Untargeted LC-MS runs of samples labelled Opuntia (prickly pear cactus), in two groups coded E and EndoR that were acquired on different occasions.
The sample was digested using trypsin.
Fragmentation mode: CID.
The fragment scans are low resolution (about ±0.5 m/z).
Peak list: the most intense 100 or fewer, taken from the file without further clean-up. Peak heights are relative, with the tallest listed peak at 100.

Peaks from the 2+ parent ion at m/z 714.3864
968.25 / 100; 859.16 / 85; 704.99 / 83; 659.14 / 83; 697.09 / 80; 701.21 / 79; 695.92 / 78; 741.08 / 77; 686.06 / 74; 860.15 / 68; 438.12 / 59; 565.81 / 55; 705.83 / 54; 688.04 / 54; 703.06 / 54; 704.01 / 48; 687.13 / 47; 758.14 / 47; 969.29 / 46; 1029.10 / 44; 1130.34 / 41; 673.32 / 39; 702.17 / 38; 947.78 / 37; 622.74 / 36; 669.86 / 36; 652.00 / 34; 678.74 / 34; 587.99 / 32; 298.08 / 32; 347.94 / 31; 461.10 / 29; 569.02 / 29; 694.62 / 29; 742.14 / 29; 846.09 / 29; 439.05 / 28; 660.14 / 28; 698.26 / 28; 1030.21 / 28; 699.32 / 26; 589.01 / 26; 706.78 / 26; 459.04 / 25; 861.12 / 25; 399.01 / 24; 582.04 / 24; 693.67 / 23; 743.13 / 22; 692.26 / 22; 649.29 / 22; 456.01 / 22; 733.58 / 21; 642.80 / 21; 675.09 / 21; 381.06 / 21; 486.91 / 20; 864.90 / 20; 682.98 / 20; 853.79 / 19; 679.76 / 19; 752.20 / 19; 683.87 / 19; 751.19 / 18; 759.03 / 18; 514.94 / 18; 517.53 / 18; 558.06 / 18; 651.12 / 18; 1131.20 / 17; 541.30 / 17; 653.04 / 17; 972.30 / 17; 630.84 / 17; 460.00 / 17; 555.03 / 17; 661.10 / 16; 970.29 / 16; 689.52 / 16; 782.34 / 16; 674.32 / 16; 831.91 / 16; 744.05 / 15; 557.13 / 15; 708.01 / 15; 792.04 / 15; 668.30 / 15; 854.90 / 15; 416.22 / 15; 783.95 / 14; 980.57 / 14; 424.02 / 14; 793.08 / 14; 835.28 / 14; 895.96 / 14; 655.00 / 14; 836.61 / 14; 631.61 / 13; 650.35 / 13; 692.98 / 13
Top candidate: [Formyl]-VGLTGLTVAEHFR
Match confidence: 80%
Precursor neutral mass: 1426.758 Da
Peaks accounted for:
298.08	b3
381.06	b4-18
399.01	b4
456.01	b5
459.04	y3
565.81	y10^2
569.02	b6
587.99	y4
659.14	y5
660.14	y5 13C
704.99	prec-18^2
751.19	b8-18
758.14	y6
759.03	y6 13C
859.16	y7
972.30	y8
1130.34	y10
1131.20	y10 13C